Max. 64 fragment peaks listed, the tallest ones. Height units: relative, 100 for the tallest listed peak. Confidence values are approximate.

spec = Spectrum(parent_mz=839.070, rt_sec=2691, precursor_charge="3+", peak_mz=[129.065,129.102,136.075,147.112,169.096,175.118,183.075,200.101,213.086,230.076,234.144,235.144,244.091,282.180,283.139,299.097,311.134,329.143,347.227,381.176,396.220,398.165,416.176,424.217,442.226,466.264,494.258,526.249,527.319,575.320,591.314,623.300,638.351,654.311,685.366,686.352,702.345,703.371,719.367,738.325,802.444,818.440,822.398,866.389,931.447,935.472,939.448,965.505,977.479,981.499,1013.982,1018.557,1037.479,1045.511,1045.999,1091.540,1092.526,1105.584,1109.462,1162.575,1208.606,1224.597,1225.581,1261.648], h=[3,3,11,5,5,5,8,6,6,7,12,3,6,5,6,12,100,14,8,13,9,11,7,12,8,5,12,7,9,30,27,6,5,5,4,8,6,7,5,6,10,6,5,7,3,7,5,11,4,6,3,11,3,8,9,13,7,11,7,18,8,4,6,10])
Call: EAQLPDPAIEDQGGEYVQPMLSK
Confidence: 99%
Elemental formula: C109H171N27O39S
Calculated monoisotopic mass: 2514.1948 Da
Order taken from the database: E1-Q3, P5-D6, P7-A8, E10-Q12, G13-E15, P19-M20
Peak labels: [(129.102, "y_1-H2O"), (136.075, "Y immonium"), (147.112, "y_1"), (169.096, "internal PA"), (183.075, "b_2-H2O"), (200.101, "internal AQ"), (213.086, "internal PD"), (234.144, "y_2"), (244.091, "internal DQ"), (282.180, "internal PAI"), (311.134, "b_3-H2O"), (329.143, "b_3"), (347.227, "y_3"), (381.176, "internal PDPA"), (424.217, "b_4-H2O"), (442.226, "b_4"), (494.258, "internal PDPAI"), (526.249, "internal PAIED"), (575.320, "y_5"), (623.300, "internal PDPAIE"), (654.311, "b_6"), (685.366, "y_6-H2O"), (686.352, "y_6-NH3"), (703.371, "y_6"), (802.444, "y_7"), (822.398, "b_8"), (931.447, "y_17(2+)"), (935.472, "b_9"), (965.505, "y_8"), (1037.479, "y_19(2+)"), (1208.606, "y_11")]

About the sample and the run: Organism(s): Homo sapiens. How were the ions fragmented? By HCD.